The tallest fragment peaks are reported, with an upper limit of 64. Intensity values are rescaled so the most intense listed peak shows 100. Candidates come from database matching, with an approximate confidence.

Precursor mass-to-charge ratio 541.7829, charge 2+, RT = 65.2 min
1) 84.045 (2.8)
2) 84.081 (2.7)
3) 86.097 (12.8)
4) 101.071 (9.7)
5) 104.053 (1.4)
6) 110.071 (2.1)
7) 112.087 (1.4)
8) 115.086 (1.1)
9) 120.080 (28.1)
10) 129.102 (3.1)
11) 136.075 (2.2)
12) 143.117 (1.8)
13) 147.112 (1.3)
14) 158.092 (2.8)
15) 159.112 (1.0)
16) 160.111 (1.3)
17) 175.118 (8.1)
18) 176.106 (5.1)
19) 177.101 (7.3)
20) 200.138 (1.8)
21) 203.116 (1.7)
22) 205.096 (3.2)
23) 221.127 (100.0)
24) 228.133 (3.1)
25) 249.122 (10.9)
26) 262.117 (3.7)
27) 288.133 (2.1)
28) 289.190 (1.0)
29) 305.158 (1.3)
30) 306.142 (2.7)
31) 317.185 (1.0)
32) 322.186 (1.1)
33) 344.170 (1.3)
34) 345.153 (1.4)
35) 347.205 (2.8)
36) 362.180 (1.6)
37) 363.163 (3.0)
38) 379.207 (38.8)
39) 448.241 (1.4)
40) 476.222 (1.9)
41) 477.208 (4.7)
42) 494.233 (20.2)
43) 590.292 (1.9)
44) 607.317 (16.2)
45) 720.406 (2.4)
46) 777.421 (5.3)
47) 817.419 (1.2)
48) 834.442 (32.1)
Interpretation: TFTKPFADR
Conf.: 70%
Alternatives: -
Precursor neutral mass: 1081.551 Da
Assigned peaks:
* 221.127 = a2
* 834.442 = y7
* 120.080 = F immonium
* 249.122 = b2
* 175.118 = y1
* 158.092 = y1-NH3
* 84.081 = K-NH3 immonium
* 112.087 = R-NH3 immonium
* 817.419 = y7-NH3

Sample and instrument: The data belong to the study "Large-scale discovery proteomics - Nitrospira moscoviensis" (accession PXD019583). Species sampled: Nitrospira moscoviensis. The proteins were cleaved with trypsin. The instrument in this experiment was Q Exactive.